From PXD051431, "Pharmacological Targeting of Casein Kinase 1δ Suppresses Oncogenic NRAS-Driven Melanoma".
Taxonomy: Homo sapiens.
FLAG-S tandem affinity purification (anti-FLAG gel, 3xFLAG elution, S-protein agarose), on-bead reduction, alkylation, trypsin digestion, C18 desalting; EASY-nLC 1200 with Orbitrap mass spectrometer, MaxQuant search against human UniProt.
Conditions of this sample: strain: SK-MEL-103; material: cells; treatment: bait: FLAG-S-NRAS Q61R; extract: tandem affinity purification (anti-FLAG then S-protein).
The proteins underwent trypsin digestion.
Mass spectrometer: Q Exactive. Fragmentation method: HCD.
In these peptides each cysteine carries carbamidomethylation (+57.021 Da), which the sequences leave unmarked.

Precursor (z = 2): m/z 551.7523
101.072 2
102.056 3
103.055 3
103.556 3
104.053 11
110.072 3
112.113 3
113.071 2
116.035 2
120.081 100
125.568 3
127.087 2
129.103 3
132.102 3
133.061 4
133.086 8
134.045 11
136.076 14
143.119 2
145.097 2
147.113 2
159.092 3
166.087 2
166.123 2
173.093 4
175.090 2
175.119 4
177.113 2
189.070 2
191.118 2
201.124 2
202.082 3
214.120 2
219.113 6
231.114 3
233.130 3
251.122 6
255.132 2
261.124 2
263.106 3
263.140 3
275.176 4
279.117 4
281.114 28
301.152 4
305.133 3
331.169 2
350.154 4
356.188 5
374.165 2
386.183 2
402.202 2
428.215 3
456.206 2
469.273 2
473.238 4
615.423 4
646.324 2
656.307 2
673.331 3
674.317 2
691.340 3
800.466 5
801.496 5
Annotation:
134.045  y1
281.114  y2
173.093  b2
374.165  b4
473.238  b5
691.340  b7
116.035  y1-18
263.106  y2-18
456.206  b5-17
673.331  b7-18
674.317  b7-17
145.097  a2
191.118  int FA-28
202.082  int SN
214.120  int NV
219.113  int FA
251.122  int MF-28
279.117  int MF
301.152  int SNV
350.154  int FAM
402.202  int TSNV
104.053  M immonium
120.081  F immonium
Plausible peptides:
1) ATSNVFAMFD	secure
Chemical formula: C49H71N11O16S
Calculated mass: 1101.4801 Da
Precursor error: +9.0 ppm
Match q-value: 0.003
Precursor neutral mass: 1101.490 Da
Termini: one end was not made by the enzyme
Residues whose order the peaks leave open: A1-T2, S3-N4, F6-A7